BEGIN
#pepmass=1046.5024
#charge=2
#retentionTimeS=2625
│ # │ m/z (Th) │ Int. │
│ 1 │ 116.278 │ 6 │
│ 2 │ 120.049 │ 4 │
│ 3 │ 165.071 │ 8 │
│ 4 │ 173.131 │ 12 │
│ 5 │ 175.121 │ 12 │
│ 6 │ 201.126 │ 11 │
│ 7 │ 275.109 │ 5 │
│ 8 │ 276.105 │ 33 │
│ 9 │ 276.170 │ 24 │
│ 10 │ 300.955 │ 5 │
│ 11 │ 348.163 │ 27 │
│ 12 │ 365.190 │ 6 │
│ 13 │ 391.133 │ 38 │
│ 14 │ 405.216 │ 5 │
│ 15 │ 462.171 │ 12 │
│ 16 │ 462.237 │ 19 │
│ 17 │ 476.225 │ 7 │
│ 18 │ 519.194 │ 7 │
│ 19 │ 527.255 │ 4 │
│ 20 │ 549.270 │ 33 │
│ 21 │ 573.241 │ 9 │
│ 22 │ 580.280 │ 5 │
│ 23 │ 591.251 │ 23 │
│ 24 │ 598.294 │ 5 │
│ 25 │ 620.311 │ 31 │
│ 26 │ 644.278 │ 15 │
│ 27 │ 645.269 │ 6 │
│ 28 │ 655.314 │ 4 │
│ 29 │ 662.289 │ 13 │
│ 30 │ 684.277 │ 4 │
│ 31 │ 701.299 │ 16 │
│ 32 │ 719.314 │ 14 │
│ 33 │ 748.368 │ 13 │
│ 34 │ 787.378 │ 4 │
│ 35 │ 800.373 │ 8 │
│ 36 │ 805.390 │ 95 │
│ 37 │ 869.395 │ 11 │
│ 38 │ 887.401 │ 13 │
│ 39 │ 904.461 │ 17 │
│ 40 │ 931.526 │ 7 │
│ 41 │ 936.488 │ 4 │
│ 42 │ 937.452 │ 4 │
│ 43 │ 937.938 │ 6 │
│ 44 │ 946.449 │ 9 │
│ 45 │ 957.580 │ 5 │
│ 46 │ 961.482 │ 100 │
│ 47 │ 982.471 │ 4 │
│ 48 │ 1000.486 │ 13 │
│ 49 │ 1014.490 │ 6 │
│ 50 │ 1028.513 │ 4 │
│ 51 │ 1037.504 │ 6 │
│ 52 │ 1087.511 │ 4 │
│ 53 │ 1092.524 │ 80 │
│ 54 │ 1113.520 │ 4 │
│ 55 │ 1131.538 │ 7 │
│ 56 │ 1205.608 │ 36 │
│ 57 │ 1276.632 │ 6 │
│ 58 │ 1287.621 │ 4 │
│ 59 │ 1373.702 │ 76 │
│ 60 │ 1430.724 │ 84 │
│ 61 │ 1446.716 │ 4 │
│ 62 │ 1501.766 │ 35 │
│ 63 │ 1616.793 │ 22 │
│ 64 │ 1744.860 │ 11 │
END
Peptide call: TVM(ox)QDAGPALMGVGQASGETR (confidence 99%)
Modified residues: oxidation on M3
Calculated mass: 2090.9725 Da
Error: +8.5 ppm
Observed mass: 2090.990 Da
Peak assignments:
ion	m/z
y1	175.121
y2	276.170
y3	405.216
y4	462.237
y5	549.270
y6	620.311
y7	748.368
y8	805.390
y9	904.461
y10	961.482
y11	1092.524
y12	1205.608
y14	1373.702
y15	1430.724
y16	1501.766
y17	1616.793
y18	1744.860
y19²⁺	946.449
b2	201.126
b3	348.163
b4	476.225
b5	591.251
b6	662.289
b7	719.314
b9	887.401
b10	1000.486
b11	1131.538
b13	1287.621
y8-H2O	787.378
y19-NH3²⁺	937.938
b5-CH4SO	527.255
b5-H2O	573.241
b6-CH4SO	598.294
b6-H2O	644.278
b6-NH3	645.269
b7-CH4SO	655.314
b7-H2O	701.299
b9-H2O	869.395
b10-CH4SO	936.488
b10-H2O	982.471
b11-H2O	1113.520
a2	173.131
parent-H2O²⁺	1037.504
internal-M(ox)Q	276.105
internal-M(ox)QD	391.133
internal-M(ox)QDA	462.171

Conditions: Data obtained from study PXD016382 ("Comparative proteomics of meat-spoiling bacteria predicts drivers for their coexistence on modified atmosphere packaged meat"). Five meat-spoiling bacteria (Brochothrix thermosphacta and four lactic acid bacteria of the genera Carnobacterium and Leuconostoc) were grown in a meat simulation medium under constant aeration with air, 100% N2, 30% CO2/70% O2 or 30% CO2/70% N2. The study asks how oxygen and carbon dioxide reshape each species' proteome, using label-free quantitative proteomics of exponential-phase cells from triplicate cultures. The protease here was trypsin. For these measurements the instrument was Q Exactive HF-X and fragmentation was done by HCD.